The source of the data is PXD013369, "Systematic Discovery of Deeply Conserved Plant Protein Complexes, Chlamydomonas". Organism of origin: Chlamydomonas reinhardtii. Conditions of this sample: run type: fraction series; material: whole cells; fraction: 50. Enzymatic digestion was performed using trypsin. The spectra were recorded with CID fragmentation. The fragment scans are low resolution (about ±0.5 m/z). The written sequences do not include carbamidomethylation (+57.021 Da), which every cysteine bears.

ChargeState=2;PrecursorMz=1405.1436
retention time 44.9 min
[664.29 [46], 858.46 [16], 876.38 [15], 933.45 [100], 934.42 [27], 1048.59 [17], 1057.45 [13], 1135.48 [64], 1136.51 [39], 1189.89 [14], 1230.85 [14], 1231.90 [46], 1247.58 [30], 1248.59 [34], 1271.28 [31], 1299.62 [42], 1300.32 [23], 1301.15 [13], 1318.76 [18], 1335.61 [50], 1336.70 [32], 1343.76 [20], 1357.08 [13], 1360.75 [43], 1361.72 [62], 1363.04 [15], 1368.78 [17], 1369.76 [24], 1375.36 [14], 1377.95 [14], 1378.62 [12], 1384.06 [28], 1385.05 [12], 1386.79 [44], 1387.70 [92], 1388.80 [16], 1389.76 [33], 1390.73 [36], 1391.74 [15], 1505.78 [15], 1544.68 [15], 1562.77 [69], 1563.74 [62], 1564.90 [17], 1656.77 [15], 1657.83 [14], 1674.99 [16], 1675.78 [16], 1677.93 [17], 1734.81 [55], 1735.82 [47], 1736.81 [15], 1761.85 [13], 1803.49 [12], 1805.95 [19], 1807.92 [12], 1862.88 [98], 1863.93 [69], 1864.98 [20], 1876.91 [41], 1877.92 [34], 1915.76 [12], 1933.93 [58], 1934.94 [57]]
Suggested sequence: SSGVTGSSAAAAGAGDGGLSLSDGPDGAYTPR (high)
Matched intensity: 62%
Cleavages seen: 14 of 31
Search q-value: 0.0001
Observed mass: 2808.273 Da
Explained peaks:
[664.29 [46] = y6, 858.46 [16] = b11-H2O or y8-H2O, 876.38 [15] = b11 or y8, 933.45 [100] = y9, 934.42 [27] = y9 iso1, 1048.59 [17] = y10, 1057.45 [13] = b14-H2O, 1135.48 [64] = y11, 1136.51 [39] = y11 iso1, 1189.89 [14] = y27 2+, 1230.85 [14] = ?, 1231.90 [46] = ?, 1247.58 [30] = b16, 1248.59 [34] = y12, 1271.28 [31] = ?, 1299.62 [42] = ?, 1300.32 [23] = ?, 1301.15 [13] = ?, 1318.76 [18] = ?, 1335.61 [50] = y13, 1336.70 [32] = y13 iso1, 1343.76 [20] = ?, 1357.08 [13] = ?, 1360.75 [43] = ?, 1361.72 [62] = y31 2+ or b18, 1363.04 [15] = ?, 1368.78 [17] = ?, 1369.76 [24] = ?, 1375.36 [14] = ?, 1377.95 [14] = ?, 1378.62 [12] = ?, 1384.06 [28] = ?, 1385.05 [12] = ?, 1386.79 [44] = ?, 1387.70 [92] = ?, 1388.80 [16] = ?, 1389.76 [33] = ?, 1390.73 [36] = ?, 1391.74 [15] = ?, 1505.78 [15] = y15, 1544.68 [15] = y16-H2O or b20-NH3, 1562.77 [69] = y16, 1563.74 [62] = y16 iso1, 1564.90 [17] = ?, 1656.77 [15] = b21-H2O, 1657.83 [14] = b21-H2O iso1, 1674.99 [16] = ?, 1675.78 [16] = ?, 1677.93 [17] = y17, 1734.81 [55] = y18, 1735.82 [47] = y18 iso1, 1736.81 [15] = ?, 1761.85 [13] = b22, 1803.49 [12] = ?, 1805.95 [19] = y19, 1807.92 [12] = ?, 1862.88 [98] = y20, 1863.93 [69] = y20 iso1, 1864.98 [20] = ?, 1876.91 [41] = b23, 1877.92 [34] = b23 iso1, 1915.76 [12] = ?, 1933.93 [58] = y21, 1934.94 [57] = y21 iso1]